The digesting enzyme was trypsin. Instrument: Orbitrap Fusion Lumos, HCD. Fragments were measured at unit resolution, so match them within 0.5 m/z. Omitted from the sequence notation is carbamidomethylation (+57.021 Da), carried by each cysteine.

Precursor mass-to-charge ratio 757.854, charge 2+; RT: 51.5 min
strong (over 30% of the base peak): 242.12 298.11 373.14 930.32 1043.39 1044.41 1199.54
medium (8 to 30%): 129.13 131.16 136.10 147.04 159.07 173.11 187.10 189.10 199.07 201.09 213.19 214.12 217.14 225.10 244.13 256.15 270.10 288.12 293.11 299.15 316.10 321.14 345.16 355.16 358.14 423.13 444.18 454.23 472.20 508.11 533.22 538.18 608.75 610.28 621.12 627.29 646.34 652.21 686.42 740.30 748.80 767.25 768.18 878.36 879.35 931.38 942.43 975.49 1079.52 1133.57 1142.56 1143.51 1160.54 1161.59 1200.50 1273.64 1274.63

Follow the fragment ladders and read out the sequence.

The 2+ precursor at m/z 757.854 corresponds to a neutral mass of 1513.693 Da.

The y series goes from the C-terminus, and its starting value is water plus a proton (19.018):
y1 147.04: +128.02 = K/Q
y3 423.13: +276.09 = a mass that would fit E + F, or E + M(+15.99), or L/I + Y
y4 538.18: +115.05 = D
y5 652.21: +114.03 = N
y6 767.25: +115.04 = D
y7 930.32: +163.07 = Y
y8 1043.39: +113.07 = L/I
y9 1142.56: +99.17 = V
y10 1199.54: +56.98 = G
End of the y ladder to MH+: 315.16 = a mass that would fit E + W

b-ion ladder, read starting at the N-terminus, from a single proton (1.007):
b2 217.14: +216.13 = a mass that would fit D + T, or E + S
b3 316.10: +98.96 = V
b4 373.14: +57.04 = G
b5 472.20: +99.06 = V

Putting the steps together: [gap 216.13]VGVLYDND[gap 276.09](K/Q). This is not a full sequence. Read L as L or I.

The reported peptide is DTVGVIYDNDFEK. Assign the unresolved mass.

216.13: DT, 216.075 by calculation
276.09: FE, 276.111 by calculation
Whole peptide: calculated 1513.694 Da, measured 1513.693.

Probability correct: 99%
Assigned peaks: 147.04: y1+, 423.13: y3+, 538.18: y4+, 652.21: y5+, 767.25: y6+, 930.32: y7+, 1043.39: y8+, 1142.56: y9+, 1199.54: y10+, 217.14: b2+, 316.10: b3+, 373.14: b4+, 472.20: b5+, 129.13: y1-H2O+, 199.07: b2-H2O+, 298.11: b3-H2O+, 355.16: b4-H2O+, 454.23: b5-H2O+, 189.10: a2+, 288.12: a3+, 345.16: a4+, 444.18: a5+, 748.80: p-H2O++, 136.10: imm Y, 768.18: y6+ isotope, 931.38: y7+ isotope, 1044.41: y8+ isotope, 1143.51: y9+ isotope, 1200.50: y10+ isotope